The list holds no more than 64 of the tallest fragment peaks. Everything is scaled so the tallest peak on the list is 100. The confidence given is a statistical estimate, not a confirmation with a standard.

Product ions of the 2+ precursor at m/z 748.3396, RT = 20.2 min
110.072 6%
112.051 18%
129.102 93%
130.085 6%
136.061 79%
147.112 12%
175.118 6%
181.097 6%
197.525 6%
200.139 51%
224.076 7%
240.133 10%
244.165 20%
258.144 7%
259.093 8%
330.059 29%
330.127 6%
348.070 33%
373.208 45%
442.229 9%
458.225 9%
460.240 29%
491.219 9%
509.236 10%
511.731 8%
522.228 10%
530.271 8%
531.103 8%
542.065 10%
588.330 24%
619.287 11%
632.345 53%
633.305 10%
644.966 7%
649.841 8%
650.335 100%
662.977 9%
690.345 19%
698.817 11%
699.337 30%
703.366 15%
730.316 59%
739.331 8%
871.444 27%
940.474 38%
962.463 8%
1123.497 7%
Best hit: EEAKS[Phospho]PADKSPEK
Match confidence: secure, 99%
Molecular formula: C59H99N16O27P
Theoretical neutral mass: 1494.6603 Da
Explained intensity: 38%
Bonds covered: 9 of 12
Measured neutral mass: 1494.665 Da
Stretches of unproven order: P6-A7, P11-E12
Fragment ions: 147.112 y_1 | 373.208 y_3 | 460.240 y_4 | 588.330 y_5 | 703.366 y_6 | 871.444 y_8 | 619.287 y_11^2 | 259.093 b_2 | 330.127 b_3 | 458.225 b_4 | 129.102 y_1-18 | 130.085 y_1-17 | 258.144 y_2-18 | 442.229 y_4-18 | 940.474 y_9-98 | 699.337 precursor-98^2 | 739.331 precursor-18^2

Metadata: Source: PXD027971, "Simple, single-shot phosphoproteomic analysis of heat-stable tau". Organisms in this study: Macaca mulatta and Rattus norvegicus. Experimental condition: material: dorsolateral prefrontal cortex; time: 28.6 years of age; age group: aged; extract: heat-stable fraction, TiO2 phosphopeptide enrichment. Protein cleavage by trypsin. Acquisition was done on Q Exactive.